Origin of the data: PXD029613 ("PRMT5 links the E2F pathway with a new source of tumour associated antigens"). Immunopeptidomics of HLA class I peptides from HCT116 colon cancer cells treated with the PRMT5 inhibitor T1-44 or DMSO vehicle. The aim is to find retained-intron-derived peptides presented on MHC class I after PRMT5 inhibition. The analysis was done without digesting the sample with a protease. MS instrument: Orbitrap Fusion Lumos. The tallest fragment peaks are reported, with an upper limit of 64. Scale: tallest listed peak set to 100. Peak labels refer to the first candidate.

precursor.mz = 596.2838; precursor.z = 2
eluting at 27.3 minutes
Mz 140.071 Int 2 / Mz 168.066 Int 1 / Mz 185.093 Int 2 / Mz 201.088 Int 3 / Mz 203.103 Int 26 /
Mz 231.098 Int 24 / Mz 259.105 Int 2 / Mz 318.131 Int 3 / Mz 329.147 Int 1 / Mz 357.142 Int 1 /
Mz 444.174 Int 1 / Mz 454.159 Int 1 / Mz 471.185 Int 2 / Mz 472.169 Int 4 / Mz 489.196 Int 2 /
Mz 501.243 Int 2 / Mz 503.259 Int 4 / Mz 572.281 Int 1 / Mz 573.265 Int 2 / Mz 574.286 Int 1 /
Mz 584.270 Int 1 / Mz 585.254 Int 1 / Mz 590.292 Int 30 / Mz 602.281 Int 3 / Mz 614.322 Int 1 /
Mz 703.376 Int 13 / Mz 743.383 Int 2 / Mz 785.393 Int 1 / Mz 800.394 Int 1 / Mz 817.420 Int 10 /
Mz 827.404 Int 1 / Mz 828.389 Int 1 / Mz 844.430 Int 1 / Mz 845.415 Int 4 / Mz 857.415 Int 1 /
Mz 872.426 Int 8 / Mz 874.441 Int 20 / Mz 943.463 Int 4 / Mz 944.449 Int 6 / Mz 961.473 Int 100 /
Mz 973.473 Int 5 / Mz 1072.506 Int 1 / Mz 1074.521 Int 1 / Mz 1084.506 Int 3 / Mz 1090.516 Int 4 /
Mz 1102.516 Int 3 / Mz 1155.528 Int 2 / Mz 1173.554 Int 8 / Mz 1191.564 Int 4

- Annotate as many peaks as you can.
  y_4	503.259
y_5	590.292
y_6	703.376
y_7	817.420
y_8	874.441
y_9	961.473
y_10	1090.516
b_2	231.098
b_3	318.131
b_5	489.196
b_6	602.281
b_8	845.415
b_9	973.473
b_10	1102.516
y_2-H2O	201.088
y_3-H2O	329.147
y_5-H2O	572.281
y_5-NH3	573.265
y_7-NH3	800.394
y_8-NH3	857.415
y_9-H2O	943.463
y_9-NH3	944.449
y_10-H2O	1072.506
b_4-H2O	357.142
b_5-H2O	471.185
b_5-NH3	472.169
b_6-H2O	584.270
b_6-NH3	585.254
b_8-H2O	827.404
b_8-NH3	828.389
b_10-H2O	1084.506
a_2	203.103
a_6	574.286
a_10	1074.521
precursor	1191.564
internal SGN	259.105
internal SRQE	501.243

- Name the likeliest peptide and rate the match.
  * TESGNISRQEA (prob. 99%)

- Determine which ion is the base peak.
  m/z 961.473 is labelled y_9, which refers to the last 9 residues (SGNISRQEA), charge 1+.

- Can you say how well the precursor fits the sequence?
  The mass error is +0.3 ppm, as the calculated m/z is 596.2836.

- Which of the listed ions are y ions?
  y4, y5, y6, y7, y8, y9 and y10.